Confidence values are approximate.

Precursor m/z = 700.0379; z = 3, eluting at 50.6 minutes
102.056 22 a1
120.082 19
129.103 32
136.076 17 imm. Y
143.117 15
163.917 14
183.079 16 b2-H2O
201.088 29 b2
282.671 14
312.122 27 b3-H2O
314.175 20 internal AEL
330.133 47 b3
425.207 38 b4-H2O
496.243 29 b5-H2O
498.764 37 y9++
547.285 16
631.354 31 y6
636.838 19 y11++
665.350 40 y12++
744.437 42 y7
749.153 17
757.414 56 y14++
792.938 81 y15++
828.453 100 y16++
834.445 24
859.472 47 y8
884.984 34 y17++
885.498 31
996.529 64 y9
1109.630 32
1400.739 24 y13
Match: EAELAAIAGYLHDIGNVVSR
Conf.: 0.99
PTMs: none | Bonds covered: 12 of 19

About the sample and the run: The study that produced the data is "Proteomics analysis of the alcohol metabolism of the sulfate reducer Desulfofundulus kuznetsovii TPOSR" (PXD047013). Taxonomy: Desulfofundulus sp. TPOSR. Conditions of this sample: strain: TPOSR (DSM 110707); genome: GCF_011393055.1; material: cells; treatment: lactate (20 mM) as electron donor; time: mid-exponential phase. The digestion used trypsin. Fragmentation by HCD; spectra measured on Orbitrap Exploris 480.